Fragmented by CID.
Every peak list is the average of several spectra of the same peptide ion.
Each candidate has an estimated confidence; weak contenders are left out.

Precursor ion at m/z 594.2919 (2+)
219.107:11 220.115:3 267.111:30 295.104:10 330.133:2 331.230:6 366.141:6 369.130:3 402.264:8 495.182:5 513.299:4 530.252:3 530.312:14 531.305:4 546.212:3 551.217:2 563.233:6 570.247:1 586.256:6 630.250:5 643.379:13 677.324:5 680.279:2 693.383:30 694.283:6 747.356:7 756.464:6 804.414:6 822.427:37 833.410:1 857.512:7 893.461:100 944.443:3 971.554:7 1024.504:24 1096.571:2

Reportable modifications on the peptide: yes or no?
Negative.

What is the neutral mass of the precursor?
Take the m/z, subtract 1.00728, multiply what remains by 2, and you get 1186.569 Da.

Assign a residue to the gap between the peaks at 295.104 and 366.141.
Taking the difference yields 71.037, in agreement with alanine (A), residue mass 71.037.

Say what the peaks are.
331.23 y3 | 402.26 y4 | 530.31 y5 | 693.38 y6 | 822.43 y7 | 893.46 y8 | 1024.50 y9 | 295.10 b2 | 366.14 b3 | 495.18 b4 | 513.30 y5-NH3 | 804.41 y7-H2O | 267.11 a2

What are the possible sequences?
1) YMAEYQALAK [secure]

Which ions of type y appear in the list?
y3, y4, y5, y6, y7, y8 and y9.

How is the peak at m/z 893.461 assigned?
m/z: 893.461 | Ion: y8 | Description: the last 8 residues (AEYQALAK), charge 1+